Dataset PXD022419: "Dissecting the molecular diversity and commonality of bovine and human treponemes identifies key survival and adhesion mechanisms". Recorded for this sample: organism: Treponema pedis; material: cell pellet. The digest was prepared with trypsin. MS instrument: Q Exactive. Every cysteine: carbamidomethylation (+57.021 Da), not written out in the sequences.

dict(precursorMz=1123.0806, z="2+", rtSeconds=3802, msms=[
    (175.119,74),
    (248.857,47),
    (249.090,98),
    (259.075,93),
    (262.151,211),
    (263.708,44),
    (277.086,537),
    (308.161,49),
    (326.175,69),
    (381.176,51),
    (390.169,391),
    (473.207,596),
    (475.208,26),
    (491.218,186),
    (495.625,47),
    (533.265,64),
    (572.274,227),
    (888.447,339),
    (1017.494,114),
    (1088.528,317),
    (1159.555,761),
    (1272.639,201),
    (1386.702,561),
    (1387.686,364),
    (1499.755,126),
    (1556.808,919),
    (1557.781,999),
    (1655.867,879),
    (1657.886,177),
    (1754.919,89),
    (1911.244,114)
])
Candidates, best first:
1. M[+15.9949]ELTVVGINIAAENLQAAESR (prob. 99%)
Formula: C94H161N27O34S
Theoretical neutral mass: 2244.1420 Da
Bonds covered: 15 of 20
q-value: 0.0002
Order not fixed by the main ion series: M1-E2, N14-Q16, A17-E19
Matched peaks: {"175.119": "y1", "249.090": "a2", "259.075": "b2-H2O", "262.151": "y2", "277.086": "b2", "390.169": "b3", "473.207": "b4-H2O", "491.218": "b4", "533.265": "y5", "572.274": "b5-H2O", "888.447": "y8", "1017.494": "y9", "1088.528": "y10", "1159.555": "y11", "1272.639": "y12", "1386.702": "y13", "1499.755": "y14", "1556.808": "y15", "1655.867": "y16", "1754.919": "y17"}